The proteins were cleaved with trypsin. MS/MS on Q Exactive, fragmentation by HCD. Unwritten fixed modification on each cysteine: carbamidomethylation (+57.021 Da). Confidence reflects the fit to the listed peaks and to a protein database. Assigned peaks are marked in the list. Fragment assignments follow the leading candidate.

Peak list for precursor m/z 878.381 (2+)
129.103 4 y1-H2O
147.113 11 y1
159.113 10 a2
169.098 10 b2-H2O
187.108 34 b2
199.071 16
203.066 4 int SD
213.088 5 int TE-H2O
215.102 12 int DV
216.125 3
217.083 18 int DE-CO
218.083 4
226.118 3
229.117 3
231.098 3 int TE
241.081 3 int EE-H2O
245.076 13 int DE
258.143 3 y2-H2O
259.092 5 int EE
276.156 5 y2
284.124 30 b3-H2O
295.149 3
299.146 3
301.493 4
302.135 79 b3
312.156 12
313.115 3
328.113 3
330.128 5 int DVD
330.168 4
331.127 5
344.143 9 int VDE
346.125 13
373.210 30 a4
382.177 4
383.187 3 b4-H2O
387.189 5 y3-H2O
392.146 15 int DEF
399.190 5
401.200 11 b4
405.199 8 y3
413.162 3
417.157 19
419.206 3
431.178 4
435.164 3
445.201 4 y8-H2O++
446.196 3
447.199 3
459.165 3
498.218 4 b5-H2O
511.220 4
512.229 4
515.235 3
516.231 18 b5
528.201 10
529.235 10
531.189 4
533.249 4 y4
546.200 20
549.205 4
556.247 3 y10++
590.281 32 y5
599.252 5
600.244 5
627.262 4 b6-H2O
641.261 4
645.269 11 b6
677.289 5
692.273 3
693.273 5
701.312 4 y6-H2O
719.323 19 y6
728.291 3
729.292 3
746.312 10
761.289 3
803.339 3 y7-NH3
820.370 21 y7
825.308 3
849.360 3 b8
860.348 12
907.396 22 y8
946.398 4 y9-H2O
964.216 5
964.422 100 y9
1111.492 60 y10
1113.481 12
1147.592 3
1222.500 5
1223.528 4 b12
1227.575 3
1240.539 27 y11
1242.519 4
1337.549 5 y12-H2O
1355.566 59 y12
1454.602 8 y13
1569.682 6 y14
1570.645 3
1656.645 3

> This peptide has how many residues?
The peptide has 16 residues.

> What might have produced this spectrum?
VSDVDEFGSTEGQEEK
Probability: 99%